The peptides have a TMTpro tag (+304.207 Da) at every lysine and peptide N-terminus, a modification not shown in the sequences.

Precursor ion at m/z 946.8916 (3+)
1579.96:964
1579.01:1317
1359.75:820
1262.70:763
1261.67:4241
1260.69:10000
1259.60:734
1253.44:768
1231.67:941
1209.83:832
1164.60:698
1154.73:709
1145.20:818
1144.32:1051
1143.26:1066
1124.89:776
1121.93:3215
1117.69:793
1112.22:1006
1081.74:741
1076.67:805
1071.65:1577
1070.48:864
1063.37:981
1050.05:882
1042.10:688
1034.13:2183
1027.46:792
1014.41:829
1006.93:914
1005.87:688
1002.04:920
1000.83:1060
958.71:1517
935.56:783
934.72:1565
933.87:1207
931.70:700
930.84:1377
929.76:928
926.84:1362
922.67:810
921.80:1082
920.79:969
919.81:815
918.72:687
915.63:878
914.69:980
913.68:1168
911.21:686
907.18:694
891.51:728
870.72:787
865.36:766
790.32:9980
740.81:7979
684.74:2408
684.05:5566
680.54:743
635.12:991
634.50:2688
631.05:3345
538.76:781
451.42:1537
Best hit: PFQPALPLVVLVPSPGGDAVEK
Confidence: 90%
Precursor mass error: -0.8 ppm
From protein: Germinal-center associated nuclear protein (MCM3AP, O60318)
Position in protein: 1491-1512
Species: Homo sapiens
Neutral mass: 2837.653 Da
Matched peaks:
451.42	y(1)
865.36	y(5)
1076.67	y(8)
538.76	y(8)^2
1260.69	y(10)
631.05	y(10)^2
1359.75	y(11)
680.54	y(11)^2
1081.74	y(19)^2
958.71	b(6)
684.05	b(10)^2
740.81	b(11)^2
1579.01	b(12)
790.32	b(12)^2
930.84	b(15)^2
921.80	b(15)-18^2
1071.65	b(19)-18^2
1261.67	y(10) isotope
1579.96	b(12) isotope

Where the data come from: The sample originates from Homo sapiens. The sample: strain: HEK293T; material: cultured cells; extract: AHA-labelled newly synthesized proteins, streptavidin enrichment. The digesting enzyme was trypsin. Data were collected with CID fragmentation on Orbitrap Fusion Lumos. Low-resolution MS/MS; allow 0.5 m/z on fragment masses.